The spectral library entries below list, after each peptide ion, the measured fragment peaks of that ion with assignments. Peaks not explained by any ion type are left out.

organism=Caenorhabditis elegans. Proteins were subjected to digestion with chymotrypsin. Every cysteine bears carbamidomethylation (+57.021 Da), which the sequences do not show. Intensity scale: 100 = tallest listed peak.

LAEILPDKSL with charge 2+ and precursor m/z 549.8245
132.102	5	y1
157.134	30	a2
173.092	4	internal AE-CO
183.149	9	internal LP-CO
185.128	55	b2
201.087	9	internal AE
211.144	4	internal LP
213.087	8	internal PD
215.139	15	internal EI-CO
219.134	6	y2
243.134	11	internal EI
280.158	4	y5++
286.176	7	a3
314.171	62	b3
326.171	4	internal LPD
341.182	45	internal PDK
347.229	18	y3
399.261	10	a4
427.255	13	b4
428.214	20	internal PDKS
454.266	13	internal LPDK
462.257	5	y4
541.299	15	y5-H2O
559.310	100	y5
672.393	40	y6
785.478	6	y7
914.519	9	y8
985.560	7	y9
Probability correct: 0.99